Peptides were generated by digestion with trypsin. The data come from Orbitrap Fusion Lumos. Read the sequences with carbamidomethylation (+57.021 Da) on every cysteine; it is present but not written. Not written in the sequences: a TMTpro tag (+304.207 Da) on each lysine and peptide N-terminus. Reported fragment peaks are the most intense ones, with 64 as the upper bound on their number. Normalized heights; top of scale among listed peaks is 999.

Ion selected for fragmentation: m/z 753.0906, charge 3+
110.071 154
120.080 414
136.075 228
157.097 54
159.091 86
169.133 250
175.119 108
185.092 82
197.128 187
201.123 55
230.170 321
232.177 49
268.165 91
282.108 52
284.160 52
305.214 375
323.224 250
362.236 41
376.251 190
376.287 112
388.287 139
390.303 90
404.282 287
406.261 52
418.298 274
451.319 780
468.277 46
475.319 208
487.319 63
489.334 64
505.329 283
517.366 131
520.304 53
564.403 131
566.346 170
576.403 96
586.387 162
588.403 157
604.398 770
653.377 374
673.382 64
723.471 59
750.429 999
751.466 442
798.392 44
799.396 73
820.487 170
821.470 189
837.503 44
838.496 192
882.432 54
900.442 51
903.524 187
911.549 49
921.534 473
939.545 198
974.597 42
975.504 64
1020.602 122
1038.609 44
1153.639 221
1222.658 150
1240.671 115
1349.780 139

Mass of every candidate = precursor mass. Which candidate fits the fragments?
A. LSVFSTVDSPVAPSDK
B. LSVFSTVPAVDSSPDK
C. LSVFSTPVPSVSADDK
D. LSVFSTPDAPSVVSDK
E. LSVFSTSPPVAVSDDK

A, peptide LSVFSTVDSPVAPSDK. Matches among the b and y ions: 14 for A, 10 for B, 8 for C, 10 for D and 8 for E.

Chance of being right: 0.99
Assigned peaks: 451.32 y1+, 566.35 y2+, 653.38 y3+, 750.43 y4+, 821.47 y5+, 418.30 b1+, 505.33 b2+, 604.40 b3+, 751.47 b4+, 838.50 b5+, 939.55 b6+, 1038.61 b7+, 1153.64 b8+, 1240.67 b9+, 487.32 b2-H2O+, 586.39 b3-H2O+, 820.49 b5-H2O+, 921.53 b6-H2O+, 1020.60 b7-H2O+, 1222.66 b9-H2O+, 390.30 a1+, 576.40 a3+, 723.47 a4+, 911.55 a6+, 157.10 int SP-CO, 169.13 int PV-CO, 185.09 int SP, 197.13 int PV, 201.12 int TV, 268.17 int PVA, 284.16 int SPV, 120.08 imm(F), 305.21 cleaved tag